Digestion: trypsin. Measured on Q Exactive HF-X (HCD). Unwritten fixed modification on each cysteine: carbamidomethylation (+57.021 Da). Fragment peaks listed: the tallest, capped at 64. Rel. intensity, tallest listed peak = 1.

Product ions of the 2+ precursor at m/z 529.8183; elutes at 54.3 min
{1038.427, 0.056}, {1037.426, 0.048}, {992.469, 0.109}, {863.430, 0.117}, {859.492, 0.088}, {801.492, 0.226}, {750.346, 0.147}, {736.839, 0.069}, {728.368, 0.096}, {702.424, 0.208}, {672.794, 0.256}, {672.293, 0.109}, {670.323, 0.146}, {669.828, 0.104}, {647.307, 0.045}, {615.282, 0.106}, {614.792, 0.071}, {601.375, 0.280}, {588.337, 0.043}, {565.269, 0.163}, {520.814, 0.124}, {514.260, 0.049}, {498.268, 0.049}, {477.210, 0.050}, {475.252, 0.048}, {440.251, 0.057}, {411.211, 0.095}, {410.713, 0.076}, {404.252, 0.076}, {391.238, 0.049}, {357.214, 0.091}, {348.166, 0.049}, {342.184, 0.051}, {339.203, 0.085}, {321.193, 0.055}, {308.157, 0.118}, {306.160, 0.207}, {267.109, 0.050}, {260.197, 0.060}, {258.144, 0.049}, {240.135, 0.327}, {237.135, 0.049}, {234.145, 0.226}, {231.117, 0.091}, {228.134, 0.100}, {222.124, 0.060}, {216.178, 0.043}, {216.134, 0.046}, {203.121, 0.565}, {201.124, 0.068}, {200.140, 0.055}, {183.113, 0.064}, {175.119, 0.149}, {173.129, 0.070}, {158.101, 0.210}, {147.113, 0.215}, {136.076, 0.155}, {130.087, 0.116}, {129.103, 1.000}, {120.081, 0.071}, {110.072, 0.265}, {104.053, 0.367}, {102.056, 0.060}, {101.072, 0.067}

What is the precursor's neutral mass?
1057.622 Da, found by subtracting 1.00728 from the m/z and multiplying the difference by 2.

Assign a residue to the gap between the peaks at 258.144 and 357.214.
The spacing comes out at 99.070. That corresponds to valine (V), residue mass 99.068.

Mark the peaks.
- y1 +K, 147.11
- y2 +I, 260.20
- y3 +M, 391.24
- y5 +PL, 601.38
- y6 +T, 702.42
- y7 +V, 801.49
- b2 +EK, 258.14
- b3 +V, 357.21
- y1-H2O, 129.10
- y1-NH3, 130.09
- b2-H2O, 240.14
- b3-H2O, 339.20
- b4-H2O, 440.25
- a1, 102.06
- prec-H2O^2+, 520.81
- int. PLM, 342.18
- immonium M, 104.05

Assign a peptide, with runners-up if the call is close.
EKVTPLMIK [high]

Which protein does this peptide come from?
Selenide, water dikinase 2 (Sephs2, P97364), residues 192 to 200.

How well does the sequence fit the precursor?
Computed m/z 529.8176, giving +1.4 ppm error.